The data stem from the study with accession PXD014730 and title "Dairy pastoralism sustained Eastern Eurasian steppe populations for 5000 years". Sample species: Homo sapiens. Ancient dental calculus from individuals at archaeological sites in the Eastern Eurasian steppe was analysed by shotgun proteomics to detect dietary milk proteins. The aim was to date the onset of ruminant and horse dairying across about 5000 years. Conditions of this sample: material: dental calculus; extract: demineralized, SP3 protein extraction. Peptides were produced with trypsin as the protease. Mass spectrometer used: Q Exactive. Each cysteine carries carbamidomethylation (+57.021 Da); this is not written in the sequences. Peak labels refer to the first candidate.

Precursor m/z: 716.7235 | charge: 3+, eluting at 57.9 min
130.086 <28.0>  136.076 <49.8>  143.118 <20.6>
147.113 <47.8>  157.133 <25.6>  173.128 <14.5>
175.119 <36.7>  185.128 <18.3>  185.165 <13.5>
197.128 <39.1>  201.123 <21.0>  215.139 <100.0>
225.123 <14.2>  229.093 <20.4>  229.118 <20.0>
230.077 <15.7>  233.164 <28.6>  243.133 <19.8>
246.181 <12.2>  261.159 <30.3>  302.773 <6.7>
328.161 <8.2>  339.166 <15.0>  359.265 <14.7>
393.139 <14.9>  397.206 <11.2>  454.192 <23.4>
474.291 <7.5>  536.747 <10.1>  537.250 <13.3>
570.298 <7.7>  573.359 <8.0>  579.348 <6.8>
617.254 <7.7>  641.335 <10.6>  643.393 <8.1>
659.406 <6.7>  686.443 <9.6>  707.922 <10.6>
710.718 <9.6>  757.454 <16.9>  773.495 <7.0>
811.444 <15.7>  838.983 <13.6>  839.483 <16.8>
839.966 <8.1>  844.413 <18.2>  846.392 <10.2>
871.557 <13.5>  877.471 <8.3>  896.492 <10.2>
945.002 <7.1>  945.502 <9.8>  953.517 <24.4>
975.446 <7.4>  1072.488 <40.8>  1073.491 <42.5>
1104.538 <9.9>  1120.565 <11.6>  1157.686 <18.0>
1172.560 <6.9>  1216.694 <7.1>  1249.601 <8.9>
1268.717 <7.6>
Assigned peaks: 215.139 is a2 | 136.076 is immonium Y | 147.113 is y1 | 130.086 is y1-NH3 | 953.517 is y17 2+ | 454.192 is b4-H2O | 201.123 is VE-CO internal | 229.118 is VE internal | 243.133 is b2 | 1157.686 is y11 | 757.454 is y14 2+ | 839.483 is y15 2+ isotope | 230.077 is ND internal | 339.166 is b3-H2O | 393.139 is NDY internal | 359.265 is y3 | 225.123 is b2-H2O | 838.983 is y15 2+ | 871.557 is y8 | 246.181 is y2 | 707.922 is y13 2+ | 896.492 is y16 2+ | 945.502 is y17-NH3 2+ isotope | 710.718 is prec-H2O 3+ | 686.443 is y6 | 643.393 is y12 2+ | 573.359 is y5 | 617.254 is b5-H2O | 474.291 is y4 | 945.002 is y17-NH3 2+ | 579.348 is y11 2+
Peptide candidates:
- Q[Deamidated]INDYVEKGTQGKIVDLVK, probability 99%
Calculated monoisotopic mass: 2147.1474 Da
Intensity explained: 53%
Backbone bonds with an ion: 14 of 18
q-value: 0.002
Source protein: Alpha-1-antitrypsin (SERPINA1, P01009)
Position in protein: 180-198
Stretches of unproven order: Q1-I2, G9-Q11, G12-K13